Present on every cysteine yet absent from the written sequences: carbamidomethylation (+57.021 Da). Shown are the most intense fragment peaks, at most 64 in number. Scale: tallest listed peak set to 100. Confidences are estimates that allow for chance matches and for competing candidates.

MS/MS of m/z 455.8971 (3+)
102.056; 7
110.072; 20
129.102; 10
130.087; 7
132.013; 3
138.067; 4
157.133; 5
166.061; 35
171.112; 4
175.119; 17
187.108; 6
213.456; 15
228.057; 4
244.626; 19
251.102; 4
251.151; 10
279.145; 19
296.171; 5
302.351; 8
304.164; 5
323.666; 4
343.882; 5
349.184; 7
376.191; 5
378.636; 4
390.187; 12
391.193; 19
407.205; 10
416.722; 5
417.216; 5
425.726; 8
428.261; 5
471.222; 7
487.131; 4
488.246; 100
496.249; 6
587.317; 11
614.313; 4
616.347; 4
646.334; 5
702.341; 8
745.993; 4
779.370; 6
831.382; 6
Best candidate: [Formyl]-HIQKEDVPSER - good, 85%
Modified residues: formylation on the N-terminus
Chemical formula: C57H92N18O21
Monoisotopic mass: 1364.6684 Da
Share of listed intensity explained: 71%
Bonds covered: 10 of 10
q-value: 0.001
Protein match: Alpha-S1-casein (CSN1S1, P02662)
Stretches of unproven order: none
Labelled peaks:
175.119: y1 +R
304.164: y2 +E
391.193: y3 +S
488.246: y4 +P
244.626: y4^2+
587.317: y5 +V
702.341: y6 +D
831.382: y7 +E
166.061: b1 +[Formyl]-H
279.145: b2 +I
407.205: b3 +Q
779.370: b6 +KED
390.187: b6^2+
471.222: y4-17
646.334: b5-18
323.666: b5-18^2+
138.067: a1
251.151: a2
102.056: immonium E
110.072: immonium H

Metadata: Origin (species): Saccharomyces cerevisiae. Mitochondria (1 mg) isolated by differential centrifugation, solubilised in 1% digitonin, separated by blue native gradient PAGE, cryo-sliced (300 µm); slices digested and analysed by LC-MS/MS on an Orbitrap Exploris 480. The sample: material: isolated mitochondria; extract: digitonin-solubilised protein complexes, blue native gel slice; fraction: gel slice 113. The peptides result from digestion with trypsin. Recorded on Orbitrap Exploris 480.